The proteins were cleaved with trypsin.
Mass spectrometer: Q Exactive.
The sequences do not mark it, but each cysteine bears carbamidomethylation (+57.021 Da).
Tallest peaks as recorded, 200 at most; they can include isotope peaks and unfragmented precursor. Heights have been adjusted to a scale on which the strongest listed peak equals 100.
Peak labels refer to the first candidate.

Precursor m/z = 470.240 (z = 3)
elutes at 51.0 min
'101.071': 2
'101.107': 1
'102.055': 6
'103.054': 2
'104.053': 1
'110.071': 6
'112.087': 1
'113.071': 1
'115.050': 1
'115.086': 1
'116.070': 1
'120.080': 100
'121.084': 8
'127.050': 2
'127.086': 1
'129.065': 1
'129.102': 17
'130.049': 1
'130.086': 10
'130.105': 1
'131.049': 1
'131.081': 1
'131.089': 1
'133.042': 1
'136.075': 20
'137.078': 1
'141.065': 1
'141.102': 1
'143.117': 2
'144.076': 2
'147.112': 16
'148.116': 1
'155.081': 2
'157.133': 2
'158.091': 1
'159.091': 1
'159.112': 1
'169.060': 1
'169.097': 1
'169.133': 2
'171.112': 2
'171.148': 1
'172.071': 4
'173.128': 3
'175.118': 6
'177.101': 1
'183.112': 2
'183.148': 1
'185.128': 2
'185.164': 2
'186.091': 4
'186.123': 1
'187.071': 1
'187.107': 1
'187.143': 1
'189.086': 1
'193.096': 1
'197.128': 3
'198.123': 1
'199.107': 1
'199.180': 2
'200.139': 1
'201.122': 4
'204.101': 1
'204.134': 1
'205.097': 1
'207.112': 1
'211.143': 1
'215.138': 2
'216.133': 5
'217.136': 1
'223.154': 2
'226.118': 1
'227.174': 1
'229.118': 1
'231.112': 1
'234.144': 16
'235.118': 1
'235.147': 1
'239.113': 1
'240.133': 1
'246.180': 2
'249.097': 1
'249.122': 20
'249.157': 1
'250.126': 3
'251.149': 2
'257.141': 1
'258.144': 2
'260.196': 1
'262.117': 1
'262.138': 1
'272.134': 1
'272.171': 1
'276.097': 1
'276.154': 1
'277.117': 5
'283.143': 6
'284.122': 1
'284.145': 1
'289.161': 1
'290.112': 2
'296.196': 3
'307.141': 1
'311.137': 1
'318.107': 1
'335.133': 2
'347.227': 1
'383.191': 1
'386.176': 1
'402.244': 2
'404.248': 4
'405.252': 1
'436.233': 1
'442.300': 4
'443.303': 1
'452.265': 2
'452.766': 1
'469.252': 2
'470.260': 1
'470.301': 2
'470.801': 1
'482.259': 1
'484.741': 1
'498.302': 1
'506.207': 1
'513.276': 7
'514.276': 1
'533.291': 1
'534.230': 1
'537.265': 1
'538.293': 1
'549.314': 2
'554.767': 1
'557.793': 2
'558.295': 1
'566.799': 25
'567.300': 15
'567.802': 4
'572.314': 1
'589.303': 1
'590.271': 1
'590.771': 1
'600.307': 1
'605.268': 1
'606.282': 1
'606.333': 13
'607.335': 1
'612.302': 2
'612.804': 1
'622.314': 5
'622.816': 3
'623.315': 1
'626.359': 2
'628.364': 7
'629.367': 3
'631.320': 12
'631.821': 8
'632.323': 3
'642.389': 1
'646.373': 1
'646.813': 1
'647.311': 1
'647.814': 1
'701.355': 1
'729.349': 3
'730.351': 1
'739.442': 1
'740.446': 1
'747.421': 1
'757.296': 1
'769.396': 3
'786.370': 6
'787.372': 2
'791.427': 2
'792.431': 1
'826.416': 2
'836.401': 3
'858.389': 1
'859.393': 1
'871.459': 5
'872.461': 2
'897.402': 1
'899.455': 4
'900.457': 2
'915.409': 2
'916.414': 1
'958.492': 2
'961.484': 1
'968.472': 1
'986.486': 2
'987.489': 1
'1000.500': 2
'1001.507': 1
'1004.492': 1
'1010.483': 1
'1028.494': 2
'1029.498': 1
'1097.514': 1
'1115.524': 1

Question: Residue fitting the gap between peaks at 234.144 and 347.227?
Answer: The gap equals 113.083 and corresponds to leucine or isoleucine (L/I), which has a residue mass of 113.084.

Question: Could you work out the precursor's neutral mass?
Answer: Neutral mass = 3 × (m/z − 1.00728) = 1407.698 Da.

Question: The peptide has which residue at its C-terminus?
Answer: K (lysine).

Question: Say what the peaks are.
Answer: y1 +K (147.11) | y2 +S (234.14) | y3 +L (347.23) | y4 +G (404.25) | y5 +E (533.29) | y6 +L (646.37) | y7 +T (747.42) | y8++ +R (452.27) | y10++ +GD (538.29) | y11++ +G (566.80) | y12++ +E (631.32) | b2 +FE (277.12) | y1-H2O (129.10) | y1-NH3 (130.09) | y2-H2O (216.13) | y5-H2O++ (258.14) | y6-H2O (628.36) | y11-H2O++ (557.79) | y12-H2O++ (622.31) | a2 (249.12) | int(GG) (115.05) | int(GL-CO) (143.12) | int(EG-H2O) (169.06) | int(GL) (171.11) | int(LS-CO) (173.13) | int(LS-H2O) (183.11) | int(EG) (187.07) | int(TL-CO) (187.14) | int(TL-H2O) (197.13) | int(LS) (201.12) | int(TL) (215.14) | int(DR) (272.13) | int(GGDR) (386.18) | imm. K (101.11) | imm. E (102.06) | imm. R-NH3 (112.09) | imm. F (120.08) | imm. F isotope (121.08) | y1-H2O isotope (130.11) | y1 isotope (148.12) | y2-H2O isotope (217.14) | y2 isotope (235.15) | a2 isotope (250.13) | y4 isotope (405.25) | y8++ isotope (452.77) | y11-H2O++ isotope (558.30) | y11++ isotope (567.30) | y11++ 2nd isotope (567.80) | y12-H2O++ isotope (622.82) | y12-H2O++ 2nd isotope (623.32) | y6-H2O isotope (629.37) | y12++ isotope (631.82) | y12++ 2nd isotope (632.32)

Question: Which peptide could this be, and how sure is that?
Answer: FEGGDRTLEGLSK
How sure: firm, 99%

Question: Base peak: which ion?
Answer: The annotation at m/z 120.080 is imm. F, which stands for the immonium ion of phenylalanine.

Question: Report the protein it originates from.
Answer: Protein disulfide-isomerase A4 (PDIA4, A0A671WKI0), residues 612 to 624.

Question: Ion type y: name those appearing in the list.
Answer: y1, y2, y3, y4, y5, y6, y7, y8, y10, y11 and y12.